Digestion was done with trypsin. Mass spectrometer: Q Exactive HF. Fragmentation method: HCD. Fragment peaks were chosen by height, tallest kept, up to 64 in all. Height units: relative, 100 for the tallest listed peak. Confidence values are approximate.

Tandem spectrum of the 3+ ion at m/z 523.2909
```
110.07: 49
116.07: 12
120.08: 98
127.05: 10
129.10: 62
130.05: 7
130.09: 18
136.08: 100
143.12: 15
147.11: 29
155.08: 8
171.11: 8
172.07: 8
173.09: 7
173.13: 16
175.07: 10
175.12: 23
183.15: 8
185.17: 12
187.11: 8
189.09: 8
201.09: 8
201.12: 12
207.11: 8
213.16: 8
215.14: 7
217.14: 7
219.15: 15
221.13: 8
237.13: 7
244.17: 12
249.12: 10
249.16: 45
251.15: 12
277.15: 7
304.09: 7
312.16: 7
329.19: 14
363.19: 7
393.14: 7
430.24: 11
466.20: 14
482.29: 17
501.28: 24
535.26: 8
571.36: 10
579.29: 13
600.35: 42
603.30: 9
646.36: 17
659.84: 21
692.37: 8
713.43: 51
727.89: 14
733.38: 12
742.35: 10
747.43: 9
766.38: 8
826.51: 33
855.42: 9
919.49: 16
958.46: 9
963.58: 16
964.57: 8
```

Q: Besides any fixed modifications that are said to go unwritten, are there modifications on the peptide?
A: No, nothing to report.

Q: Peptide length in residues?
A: 14 amino acid residues.

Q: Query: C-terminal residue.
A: Arginine [R].

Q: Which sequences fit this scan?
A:
#1 LYNDVHLIVATPGR (confidence 0.99)

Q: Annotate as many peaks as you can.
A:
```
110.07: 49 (imm H)
116.07: 12 (unassigned)
120.08: 98 (unassigned)
127.05: 10 (unassigned)
129.10: 62 (unassigned)
130.05: 7 (unassigned)
130.09: 18 (unassigned)
136.08: 100 (imm Y)
143.12: 15 (internal VA-CO)
147.11: 29 (unassigned)
155.08: 8 (internal PG)
171.11: 8 (internal VA)
172.07: 8 (unassigned)
173.09: 7 (internal AT)
173.13: 16 (unassigned)
175.07: 10 (unassigned)
175.12: 23 (y1)
183.15: 8 (unassigned)
185.17: 12 (internal IV-CO)
187.11: 8 (unassigned)
189.09: 8 (unassigned)
201.09: 8 (unassigned)
201.12: 12 (unassigned)
207.11: 8 (y4-NH3²⁺)
213.16: 8 (internal IV)
215.14: 7 (unassigned)
217.14: 7 (unassigned)
219.15: 15 (unassigned)
221.13: 8 (unassigned)
237.13: 7 (internal VH)
244.17: 12 (unassigned)
249.12: 10 (unassigned)
249.16: 45 (a2)
251.15: 12 (internal HL)
277.15: 7 (b2)
304.09: 7 (unassigned)
312.16: 7 (y3-NH3)
329.19: 14 (y3)
363.19: 7 (unassigned)
393.14: 7 (internal YND)
430.24: 11 (y4)
466.20: 14 (internal NDVH)
482.29: 17 (y9²⁺)
501.28: 24 (y5)
535.26: 8 (unassigned)
571.36: 10 (unassigned)
579.29: 13 (unassigned)
600.35: 42 (y6)
603.30: 9 (unassigned)
646.36: 17 (y12²⁺)
659.84: 21 (unassigned)
692.37: 8 (unassigned)
713.43: 51 (y7)
727.89: 14 (y13²⁺)
733.38: 12 (unassigned)
742.35: 10 (b6)
747.43: 9 (unassigned)
766.38: 8 (unassigned)
826.51: 33 (y8)
855.42: 9 (b7)
919.49: 16 (unassigned)
958.46: 9 (unassigned)
963.58: 16 (y9)
964.57: 8 (unassigned)
```

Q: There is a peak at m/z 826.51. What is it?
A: The peak at m/z 826.51 comes from y8, that is, the last 8 residues (LIVATPGR), charge 1+.

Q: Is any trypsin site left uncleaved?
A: None were missed.

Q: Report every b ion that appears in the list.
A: b2, b6 and b7.

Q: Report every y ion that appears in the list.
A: y1, y3, y4, y5, y6, y7, y8, y9, y12 and y13.